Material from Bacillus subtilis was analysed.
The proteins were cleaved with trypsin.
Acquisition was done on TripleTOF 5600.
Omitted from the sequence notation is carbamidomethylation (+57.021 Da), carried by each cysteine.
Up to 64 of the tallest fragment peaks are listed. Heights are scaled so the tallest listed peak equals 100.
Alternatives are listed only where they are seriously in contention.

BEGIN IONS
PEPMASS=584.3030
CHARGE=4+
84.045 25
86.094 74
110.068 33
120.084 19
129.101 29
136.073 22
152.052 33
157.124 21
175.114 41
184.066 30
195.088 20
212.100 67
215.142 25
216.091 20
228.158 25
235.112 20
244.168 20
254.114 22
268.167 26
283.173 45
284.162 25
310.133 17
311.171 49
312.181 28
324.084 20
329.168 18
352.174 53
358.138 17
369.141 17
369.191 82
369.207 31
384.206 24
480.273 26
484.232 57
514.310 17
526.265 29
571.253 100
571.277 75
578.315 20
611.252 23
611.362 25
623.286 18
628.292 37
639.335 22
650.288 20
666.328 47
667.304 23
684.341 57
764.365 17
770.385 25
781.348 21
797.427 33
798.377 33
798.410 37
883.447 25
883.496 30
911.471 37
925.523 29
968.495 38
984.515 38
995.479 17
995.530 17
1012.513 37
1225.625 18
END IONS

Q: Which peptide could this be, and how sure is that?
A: NNENRVALTPGGVSQLISN(+0.98)GHR (confidence 98%)

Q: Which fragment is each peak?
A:
y2	312.181
y3	369.207
y4	484.232
y5	571.253
y6	684.341
y7	797.427
y12	1225.625
b3	358.138
b7	798.377
b8	911.471
b9	1012.513
y3-NH3	352.174
y6-H2O	666.328
y6-NH3	667.304
b5-NH3	611.252
b7-NH3	781.348
b9-NH3	995.479
a7	770.385
int PGGV	311.171
int PGGVSQ	526.265
imm(E-H2O)	84.045
imm(L/I)	86.094
imm(H)	110.068